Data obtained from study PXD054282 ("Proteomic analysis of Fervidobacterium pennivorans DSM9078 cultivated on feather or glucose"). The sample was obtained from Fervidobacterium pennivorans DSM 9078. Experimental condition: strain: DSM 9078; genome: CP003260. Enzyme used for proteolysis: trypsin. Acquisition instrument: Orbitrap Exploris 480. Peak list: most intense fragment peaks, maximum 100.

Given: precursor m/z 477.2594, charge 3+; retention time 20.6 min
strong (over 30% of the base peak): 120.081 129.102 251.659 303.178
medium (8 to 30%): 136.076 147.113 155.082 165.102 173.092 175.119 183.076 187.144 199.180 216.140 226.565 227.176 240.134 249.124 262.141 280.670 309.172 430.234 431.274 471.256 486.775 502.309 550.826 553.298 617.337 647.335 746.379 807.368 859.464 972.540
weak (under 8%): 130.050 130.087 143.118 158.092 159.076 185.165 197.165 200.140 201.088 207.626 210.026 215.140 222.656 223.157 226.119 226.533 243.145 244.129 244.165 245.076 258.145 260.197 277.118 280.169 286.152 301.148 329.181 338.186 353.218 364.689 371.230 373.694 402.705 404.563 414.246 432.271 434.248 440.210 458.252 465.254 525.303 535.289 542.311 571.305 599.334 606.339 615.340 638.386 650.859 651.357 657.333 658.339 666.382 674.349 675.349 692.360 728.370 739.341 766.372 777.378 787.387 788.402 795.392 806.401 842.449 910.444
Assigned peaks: y(1) +R 175.12, y(2) +Q 303.18, y(3) +K 431.27, y(3)++ 216.14, y(4) +A 502.31, y(4)++ 251.66, y(5) +D 617.34, y(5)++ 309.17, y(6) +E 746.38, y(6)++ 373.69, y(7) +I 859.46, y(7)++ 430.23, y(8) +I 972.54, y(8)++ 486.78, y(9)++ +K 550.83, y(10)++ +E 615.34, y(11)++ +A 650.86, y(11)+++ 434.25, b(2) +EA 201.09, b(5) +EKI 571.31, y(1)-NH3 158.09, y(2)-NH3 286.15, y(3)-NH3 414.25, y(3)-NH3++ 207.63, y(4)-NH3++ 243.15, y(5)-H2O 599.33, y(6)-H2O 728.37, y(6)-H2O++ 364.69, y(9)-NH3++ 542.31, y(10)-H2O++ 606.34, b(2)-H2O 183.08, b(4)-H2O 440.21, b(5)-H2O 553.30, b(6)-H2O 666.38, b(8)-H2O 910.44, a(2) 173.09, p-H2O+++ 471.26, II-CO internal 199.18, AK internal 200.14, II internal 227.18, EK-H2O internal 240.13, ED internal 245.08, EK internal 258.15, AEK internal 329.18, EKI-H2O internal 353.22, EKI internal 371.23, y(11)++ 13C 651.36
Best hit: EAEKIIEDAKQR - very strong, 99%
Mass error: -0.6 ppm | Share of listed intensity explained: 54% | Bond coverage: 11 of 11 | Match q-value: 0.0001 | Species: Fervidobacterium pennivorans | Residues the ladder does not order: none